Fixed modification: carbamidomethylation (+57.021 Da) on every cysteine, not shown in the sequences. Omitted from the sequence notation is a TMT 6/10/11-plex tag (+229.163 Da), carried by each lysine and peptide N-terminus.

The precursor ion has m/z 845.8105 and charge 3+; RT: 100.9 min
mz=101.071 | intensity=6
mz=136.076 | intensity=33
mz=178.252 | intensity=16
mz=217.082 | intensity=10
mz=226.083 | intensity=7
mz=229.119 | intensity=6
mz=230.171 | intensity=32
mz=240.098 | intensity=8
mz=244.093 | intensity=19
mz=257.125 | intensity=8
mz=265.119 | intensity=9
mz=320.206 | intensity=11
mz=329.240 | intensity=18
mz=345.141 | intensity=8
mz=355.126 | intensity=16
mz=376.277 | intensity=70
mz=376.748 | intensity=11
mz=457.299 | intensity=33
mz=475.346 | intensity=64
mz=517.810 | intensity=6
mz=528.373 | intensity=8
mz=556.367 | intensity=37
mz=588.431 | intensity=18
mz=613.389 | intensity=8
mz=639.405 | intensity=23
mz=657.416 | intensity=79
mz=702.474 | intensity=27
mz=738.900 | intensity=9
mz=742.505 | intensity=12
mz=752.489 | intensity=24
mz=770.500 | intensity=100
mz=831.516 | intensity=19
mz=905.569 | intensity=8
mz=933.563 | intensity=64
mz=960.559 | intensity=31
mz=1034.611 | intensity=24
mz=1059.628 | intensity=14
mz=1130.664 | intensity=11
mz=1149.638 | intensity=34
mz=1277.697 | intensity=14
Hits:
  VQVTIYTDQQAVEENLVK (very high, 99%)
Modifications: only the fixed ones; Theoretical neutral mass: 2534.3998 Da; Precursor mass error: +3.9 ppm; Share of listed intensity explained: 90%; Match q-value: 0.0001; Protein: CO-methylating acetyl-CoA synthase (Dhaf_2797, B8FXA2); Taxon: Desulfitobacterium hafniense; Residues whose order the peaks leave open: none
Fragment matches: 101.071 -> Imm-Q | 136.076 -> Imm-Y | 217.082 -> int TD | 229.119 -> int VE | 230.171 -> intact tag | 244.093 -> int DQ | 257.125 -> int QQ | 265.119 -> int YT | 329.240 -> b1 | 345.141 -> int TDQ | 376.277 -> y1 | 457.299 -> b2 | 475.346 -> y2 | 528.373 -> a3 | 556.367 -> b3 | 588.431 -> y3 | 639.405 -> b4-H2O | 657.416 -> b4 | 702.474 -> y4 | 742.505 -> a5 | 752.489 -> b5-H2O | 770.500 -> b5 | 831.516 -> y5 | 905.569 -> a6 | 933.563 -> b6 | 960.559 -> y6 | 1034.611 -> b7 | 1059.628 -> y7 | 1130.664 -> y8 | 1149.638 -> b8 | 1277.697 -> b9

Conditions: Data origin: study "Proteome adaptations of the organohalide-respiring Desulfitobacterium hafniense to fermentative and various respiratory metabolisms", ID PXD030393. The sample was sourced from Desulfitobacterium hafniense DCB-2. Sample details: strain: DCB-2; material: cells; extract: OFF-Gel peptide fraction; fraction: 01. enzyme=trypsin. Tandem mass spectra were obtained on Orbitrap Fusion Lumos by means of HCD fragmentation.